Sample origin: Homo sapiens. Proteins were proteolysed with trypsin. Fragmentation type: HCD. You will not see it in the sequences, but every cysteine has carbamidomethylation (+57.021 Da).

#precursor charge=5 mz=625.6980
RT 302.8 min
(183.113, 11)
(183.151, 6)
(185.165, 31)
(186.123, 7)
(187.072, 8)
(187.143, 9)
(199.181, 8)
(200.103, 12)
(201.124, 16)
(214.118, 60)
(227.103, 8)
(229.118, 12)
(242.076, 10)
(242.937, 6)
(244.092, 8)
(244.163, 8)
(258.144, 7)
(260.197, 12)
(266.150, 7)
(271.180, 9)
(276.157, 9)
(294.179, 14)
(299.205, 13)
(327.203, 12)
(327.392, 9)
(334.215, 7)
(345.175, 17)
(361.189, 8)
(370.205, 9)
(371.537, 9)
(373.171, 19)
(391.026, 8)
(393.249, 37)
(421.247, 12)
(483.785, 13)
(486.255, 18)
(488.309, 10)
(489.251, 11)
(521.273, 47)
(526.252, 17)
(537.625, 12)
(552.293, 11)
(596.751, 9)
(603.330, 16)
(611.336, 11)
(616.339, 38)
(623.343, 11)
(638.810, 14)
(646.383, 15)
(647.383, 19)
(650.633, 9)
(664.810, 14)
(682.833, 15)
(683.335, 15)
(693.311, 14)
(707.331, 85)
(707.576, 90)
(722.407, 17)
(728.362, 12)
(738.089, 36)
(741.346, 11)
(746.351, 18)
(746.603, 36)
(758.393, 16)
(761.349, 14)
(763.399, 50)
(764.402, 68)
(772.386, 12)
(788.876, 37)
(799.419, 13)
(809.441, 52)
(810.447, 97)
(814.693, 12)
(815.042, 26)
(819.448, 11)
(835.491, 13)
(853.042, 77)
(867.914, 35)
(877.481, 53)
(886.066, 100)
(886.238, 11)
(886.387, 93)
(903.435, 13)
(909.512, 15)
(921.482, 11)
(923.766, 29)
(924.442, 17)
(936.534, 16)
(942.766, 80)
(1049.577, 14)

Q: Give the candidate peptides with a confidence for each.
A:
1. AAGVGLVDCHCHLSAPDFDRDLDDVLEK | 0.99

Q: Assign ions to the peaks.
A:
200.103,b3
214.118,internal GVG
258.144,y2-18
276.157,y2
327.203,internal GVGL
488.309,y4
526.252,y13^3+
603.330,y5
682.833,y11^2+
683.335,y11^2+ iso1
761.349,y19^3+
788.876,y13^2+
814.693,y20^3+
853.042,y21^3+
867.914,y15^2+
886.066,y22^3+
923.766,y23^3+
924.442,y16^2+
942.766,y24^3+

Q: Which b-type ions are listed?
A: b3.

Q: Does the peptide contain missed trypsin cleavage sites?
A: Uncut after R20; total 1.

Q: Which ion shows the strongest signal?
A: m/z 886.066, ion y22^3+, the last 22 residues (VDCHCHLSAPDFDRDLDDVLEK), charge 3+.

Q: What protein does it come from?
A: Deoxyribonuclease TATDN3 (TATDN3, Q17R31), residues 3 to 30.